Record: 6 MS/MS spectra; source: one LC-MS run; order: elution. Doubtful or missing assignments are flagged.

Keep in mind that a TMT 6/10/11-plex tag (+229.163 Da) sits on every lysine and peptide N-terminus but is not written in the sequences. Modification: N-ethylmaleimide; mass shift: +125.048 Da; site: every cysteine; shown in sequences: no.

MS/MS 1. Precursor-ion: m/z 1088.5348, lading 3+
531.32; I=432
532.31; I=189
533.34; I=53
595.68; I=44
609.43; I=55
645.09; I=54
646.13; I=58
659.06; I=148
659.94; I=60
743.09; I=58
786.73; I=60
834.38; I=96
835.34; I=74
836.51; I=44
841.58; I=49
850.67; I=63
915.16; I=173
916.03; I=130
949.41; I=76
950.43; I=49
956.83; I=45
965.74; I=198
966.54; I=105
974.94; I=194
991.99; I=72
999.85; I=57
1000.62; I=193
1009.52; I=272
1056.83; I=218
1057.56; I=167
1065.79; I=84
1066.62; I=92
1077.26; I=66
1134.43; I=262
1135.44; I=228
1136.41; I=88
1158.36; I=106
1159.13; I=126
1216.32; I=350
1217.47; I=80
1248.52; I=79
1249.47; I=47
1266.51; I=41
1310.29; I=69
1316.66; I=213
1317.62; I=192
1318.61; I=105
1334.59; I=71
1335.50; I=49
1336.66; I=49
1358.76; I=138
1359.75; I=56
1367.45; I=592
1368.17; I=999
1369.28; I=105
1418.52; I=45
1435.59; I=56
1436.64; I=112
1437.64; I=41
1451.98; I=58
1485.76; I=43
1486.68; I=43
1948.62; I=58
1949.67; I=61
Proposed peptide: GKEESCVPASQETSLGQDTSDPASTR
ID confidence: high
Bond coverage: 12 of 25; Protein match: A-kinase anchor protein 1, mitochondrial (Akap1, O08715); Protein positions: 347-372; Order taken from the database: G1-C6, P8-A9, S10-Q11, S14-L15, T19-S20, P22-R26
Fragment matches:
531.32: y5
532.31: y5 iso1
609.43: b6(2+)
646.13: y6
659.06: b7(2+) or y13-H2O(2+)
743.09: b9(2+)
834.38: y8
850.67: b11(2+)
915.16: b12(2+)
949.41: y9
950.43: y9 iso1
974.94: y19(2+)
1065.79: b15(2+)
1077.26: y10
1134.43: y11
1135.44: y11 iso1
1158.36: b17(2+)
1316.66: b7
1317.62: b7 iso1
1334.59: y13
1335.50: y13 iso1
1367.45: b21(2+)
1418.52: y14-NH3
1435.59: y14
1485.76: b24-H2O(2+)

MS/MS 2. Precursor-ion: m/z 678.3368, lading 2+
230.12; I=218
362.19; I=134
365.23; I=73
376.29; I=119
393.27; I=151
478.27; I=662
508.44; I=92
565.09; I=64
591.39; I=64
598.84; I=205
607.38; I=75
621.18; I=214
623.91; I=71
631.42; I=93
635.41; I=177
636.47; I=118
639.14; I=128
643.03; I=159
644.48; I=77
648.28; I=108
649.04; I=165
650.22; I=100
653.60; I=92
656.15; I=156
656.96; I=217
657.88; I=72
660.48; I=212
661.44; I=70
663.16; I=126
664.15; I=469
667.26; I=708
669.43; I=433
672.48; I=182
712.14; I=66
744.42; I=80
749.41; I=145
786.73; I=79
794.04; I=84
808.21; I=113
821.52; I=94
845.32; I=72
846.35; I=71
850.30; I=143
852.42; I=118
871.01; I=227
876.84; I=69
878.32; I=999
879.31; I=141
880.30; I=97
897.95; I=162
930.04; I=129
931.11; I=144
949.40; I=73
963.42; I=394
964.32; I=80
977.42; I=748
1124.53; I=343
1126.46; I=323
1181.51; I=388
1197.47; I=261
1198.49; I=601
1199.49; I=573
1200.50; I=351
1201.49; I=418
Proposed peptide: YCQEVFGR
ID confidence: high
Bond coverage: 7 of 7; Order taken from the database: none
Fragment matches:
362.19: y3-NH3
365.23: a1
393.27: b1
478.27: y4
607.38: y5
621.18: b2
669.43: p-H2O(2+)
749.41: b3
878.32: b4
879.31: b4 iso1
949.40: a5
963.42: y7
964.32: y7 iso1
977.42: b5
1124.53: b6
1181.51: b7

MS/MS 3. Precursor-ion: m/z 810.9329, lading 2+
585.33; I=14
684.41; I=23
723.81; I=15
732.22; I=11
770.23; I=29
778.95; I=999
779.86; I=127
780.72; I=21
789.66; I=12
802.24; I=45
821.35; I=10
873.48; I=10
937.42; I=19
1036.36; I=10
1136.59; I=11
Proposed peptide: LGNAVHAMIM[+15.9949]YR
ID confidence: medium
Other possibilities: LGNAVHAM[+15.9949]IMYR (very low)
Positional isomers that this scan does not fully resolve.
Protein match: Carnitine O-palmitoyltransferase 1, muscle isoform (Cpt1b, Q924X2); Protein positions: 274-285
Fragment matches under the best match:
585.33: b4
684.41: b5
1136.59: b9

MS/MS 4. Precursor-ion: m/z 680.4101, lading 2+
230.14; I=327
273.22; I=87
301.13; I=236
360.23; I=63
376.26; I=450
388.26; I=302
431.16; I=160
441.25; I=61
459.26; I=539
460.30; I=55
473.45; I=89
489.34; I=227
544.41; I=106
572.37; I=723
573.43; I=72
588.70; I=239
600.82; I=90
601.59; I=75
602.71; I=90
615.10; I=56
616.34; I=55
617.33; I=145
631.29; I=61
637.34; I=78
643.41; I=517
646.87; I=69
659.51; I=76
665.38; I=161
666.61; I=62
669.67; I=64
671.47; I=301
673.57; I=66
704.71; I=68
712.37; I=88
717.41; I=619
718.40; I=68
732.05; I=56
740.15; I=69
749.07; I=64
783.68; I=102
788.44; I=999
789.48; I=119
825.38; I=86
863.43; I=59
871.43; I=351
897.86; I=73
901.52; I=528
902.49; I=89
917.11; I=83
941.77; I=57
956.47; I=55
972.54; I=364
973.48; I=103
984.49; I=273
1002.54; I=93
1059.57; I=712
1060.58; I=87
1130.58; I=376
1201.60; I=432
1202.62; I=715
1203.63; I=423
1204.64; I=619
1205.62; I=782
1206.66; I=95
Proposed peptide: ASALACLK
ID confidence: high
Bond coverage: 7 of 7; Protein match: Dihydrolipoyllysine-residue acetyltransferase component of pyruvate dehydrogenase complex, mitochondrial (Dlat, Q8BMF4); Protein positions: 478-485; Order taken from the database: none
Fragment matches:
273.22: a1
301.13: b1
360.23: a2
376.26: y1
388.26: b2
431.16: a3
441.25: b3-H2O
459.26: b3
460.30: b3 iso1
489.34: y2
572.37: b4
573.43: b4 iso1
643.41: b5
671.47: p-H2O(2+)
717.41: y3
718.40: y3 iso1
788.44: y4
789.48: y4 iso1
871.43: b6
901.52: y5
902.49: y5 iso1
956.47: a7
972.54: y6
973.48: y6 iso1
984.49: b7
1059.57: y7
1060.58: y7 iso1

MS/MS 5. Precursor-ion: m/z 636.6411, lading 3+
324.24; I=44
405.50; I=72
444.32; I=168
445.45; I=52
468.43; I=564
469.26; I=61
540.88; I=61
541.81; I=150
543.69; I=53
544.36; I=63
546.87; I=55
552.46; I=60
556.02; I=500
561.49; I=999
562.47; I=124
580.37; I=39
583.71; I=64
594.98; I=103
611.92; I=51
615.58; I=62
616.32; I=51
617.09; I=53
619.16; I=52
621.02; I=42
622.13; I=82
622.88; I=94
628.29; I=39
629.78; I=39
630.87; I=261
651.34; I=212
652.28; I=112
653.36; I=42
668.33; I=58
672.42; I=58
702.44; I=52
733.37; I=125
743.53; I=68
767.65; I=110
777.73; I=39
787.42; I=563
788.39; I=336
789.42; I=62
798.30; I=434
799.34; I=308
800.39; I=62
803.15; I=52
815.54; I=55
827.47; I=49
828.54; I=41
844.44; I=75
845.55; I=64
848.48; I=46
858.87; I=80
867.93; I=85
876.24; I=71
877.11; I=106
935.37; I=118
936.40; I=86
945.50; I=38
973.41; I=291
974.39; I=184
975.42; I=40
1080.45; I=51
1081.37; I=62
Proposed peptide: TIPMDGEHFCFTR
ID confidence: high
Bond coverage: 8 of 12; Protein match: Aldehyde dehydrogenase X, mitochondrial (Aldh1b1, Q9CZS1); Protein positions: 162-174; Order taken from the database: T1-I2, P3-M4, F11-R13
Fragment matches:
444.32: b2
445.45: b2 iso1
468.43: y6(2+)
556.02: b8(2+)
561.49: y8(2+)
630.87: p-H2O(3+)
651.34: y4
652.28: y4 iso1
672.42: b4
743.53: b10(2+)
787.42: b5
788.39: b5 iso1
798.30: y5
844.44: b6
935.37: y6
936.40: y6 iso1
973.41: b7
974.39: b7 iso1

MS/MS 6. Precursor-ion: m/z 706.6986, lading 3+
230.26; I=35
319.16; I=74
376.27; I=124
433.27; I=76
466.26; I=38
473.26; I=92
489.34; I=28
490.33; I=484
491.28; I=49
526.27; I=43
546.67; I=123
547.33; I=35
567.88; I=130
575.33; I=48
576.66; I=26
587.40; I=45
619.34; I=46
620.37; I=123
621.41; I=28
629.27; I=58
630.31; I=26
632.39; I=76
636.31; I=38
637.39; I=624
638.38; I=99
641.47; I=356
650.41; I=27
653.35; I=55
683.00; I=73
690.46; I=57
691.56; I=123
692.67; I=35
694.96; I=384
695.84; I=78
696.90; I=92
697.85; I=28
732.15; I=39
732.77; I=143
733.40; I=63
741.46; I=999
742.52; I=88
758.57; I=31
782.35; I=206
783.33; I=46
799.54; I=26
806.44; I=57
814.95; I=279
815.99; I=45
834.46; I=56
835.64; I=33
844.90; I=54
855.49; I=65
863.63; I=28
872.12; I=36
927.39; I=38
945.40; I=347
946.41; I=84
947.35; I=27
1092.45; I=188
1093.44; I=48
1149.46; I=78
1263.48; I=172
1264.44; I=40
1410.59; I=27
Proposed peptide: EFFEYFGNFAFNK
ID confidence: high
Bond coverage: 10 of 12; Protein match: Poly(A) RNA polymerase, mitochondrial (Mtpap, Q9D0D3); Protein positions: 446-458; Order taken from the database: E1-F3
Fragment matches:
319.16: y3(2+)
376.27: y1
473.26: y2-NH3 or b5(2+)
490.33: y2
491.28: y2 iso1
546.67: b6(2+)
575.33: b7(2+)
587.40: y8(2+)
619.34: y3-H2O
620.37: y3-NH3
621.41: y3-NH3 iso1
632.39: b8(2+)
637.39: y3
638.38: y3 iso1
653.35: b3
690.46: y4-H2O
696.90: b9-H2O(2+)
733.40: y10(2+)
741.46: b10(2+)
782.35: b4
783.33: b4 iso1
814.95: b11(2+)
855.49: y5
927.39: b5-H2O
945.40: b5
946.41: b5 iso1
1092.45: b6
1093.44: b6 iso1
1149.46: b7
1263.48: b8
1264.44: b8 iso1
1410.59: b9

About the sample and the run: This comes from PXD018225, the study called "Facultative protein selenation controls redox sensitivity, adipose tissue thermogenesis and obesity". The origin of the sample is Mus musculus. Peptides were generated by digestion with trypsin. Which instrument and fragmentation? LTQ Orbitrap Velos and CID. Fragments were measured at unit resolution, so match them within 0.5 m/z.